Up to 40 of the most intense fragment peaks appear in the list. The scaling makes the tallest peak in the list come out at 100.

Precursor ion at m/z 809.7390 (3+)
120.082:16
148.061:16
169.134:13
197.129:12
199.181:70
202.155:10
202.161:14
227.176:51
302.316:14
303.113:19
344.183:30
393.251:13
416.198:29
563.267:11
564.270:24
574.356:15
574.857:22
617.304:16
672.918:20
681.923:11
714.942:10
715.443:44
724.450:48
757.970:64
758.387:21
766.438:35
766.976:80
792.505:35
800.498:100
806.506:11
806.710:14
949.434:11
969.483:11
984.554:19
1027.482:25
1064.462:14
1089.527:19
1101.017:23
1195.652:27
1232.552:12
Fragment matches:
- 148.06: y1
- 344.18: y3
- 949.43: y8
- 1064.46: y9
- 1232.55: y11
- 1027.48: y18^2
- 1101.02: y19^2
- 227.18: b2
- 984.55: b8
- 1195.65: b10
- 199.18: a2
- 120.08: Imm-F
Likeliest peptide: LIFPERIDPNPADSKEC(+57.02)TPVE
Conf.: 0.90
Next best: none
Calculated mass: 2426.1788 Da; Intensity explained: 30%; Backbone bonds with an ion: 8 of 20; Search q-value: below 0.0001; Source protein: TIP41-like protein (TIPRL, A0A3Q1MI24); Residues: 252-272; Observed mass: 2426.195 Da; Order not shown by the fragments: P4-D8, P9-N10, P11-A12, S14-T18, P19-V20

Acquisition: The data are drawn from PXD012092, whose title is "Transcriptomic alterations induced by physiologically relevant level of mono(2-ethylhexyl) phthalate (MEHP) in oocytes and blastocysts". Species: Bos taurus. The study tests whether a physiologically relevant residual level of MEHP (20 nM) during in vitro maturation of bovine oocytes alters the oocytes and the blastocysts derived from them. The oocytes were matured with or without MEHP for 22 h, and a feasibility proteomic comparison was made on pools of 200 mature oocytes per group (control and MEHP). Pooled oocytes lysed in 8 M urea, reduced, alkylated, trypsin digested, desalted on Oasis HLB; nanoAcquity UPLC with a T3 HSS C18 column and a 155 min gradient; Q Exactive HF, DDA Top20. Sample conditions: material: in vitro matured oocytes (pool of 200). Enzymatic digestion was performed using trypsin.